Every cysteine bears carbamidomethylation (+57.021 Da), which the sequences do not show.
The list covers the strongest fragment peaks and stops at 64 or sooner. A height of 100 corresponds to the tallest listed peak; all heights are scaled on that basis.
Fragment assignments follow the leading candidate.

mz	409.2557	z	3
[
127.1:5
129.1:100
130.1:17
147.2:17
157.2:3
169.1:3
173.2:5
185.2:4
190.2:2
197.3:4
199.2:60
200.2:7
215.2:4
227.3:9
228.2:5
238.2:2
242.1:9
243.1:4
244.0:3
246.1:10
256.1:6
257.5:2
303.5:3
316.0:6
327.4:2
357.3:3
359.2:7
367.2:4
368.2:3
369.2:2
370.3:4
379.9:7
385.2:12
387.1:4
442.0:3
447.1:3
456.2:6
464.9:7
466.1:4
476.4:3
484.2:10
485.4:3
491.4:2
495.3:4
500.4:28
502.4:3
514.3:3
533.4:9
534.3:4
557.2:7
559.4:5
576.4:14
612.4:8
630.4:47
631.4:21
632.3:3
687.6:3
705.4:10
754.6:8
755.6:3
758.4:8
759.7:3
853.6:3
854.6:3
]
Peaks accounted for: 147.2 y1; 246.1 y2; 476.4 y4; 533.4 y5; 630.4 y6; 379.9 y7²⁺; 464.9 y9²⁺; 500.4 y10²⁺; 227.3 b2; 129.1 y1-H2O; 357.3 y3-H2O; 199.2 a2; 534.3 y5 iso1; 631.4 y6 iso1
Ranking:
1. LIAGLKPGTEVK [99%]
Elemental formula: C56H100N14O16
Calculated monoisotopic mass: 1224.7442 Da
Intensity explained: 56%
Bonds covered: 8 of 11

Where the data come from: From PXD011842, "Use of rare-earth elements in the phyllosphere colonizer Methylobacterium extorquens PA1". Organism of origin: Methylorubrum extorquens PA1. The proteins were cleaved with trypsin. Spectra from Orbitrap Fusion, fragmentation method HCD. Low-resolution MS/MS; allow 0.5 m/z on fragment masses.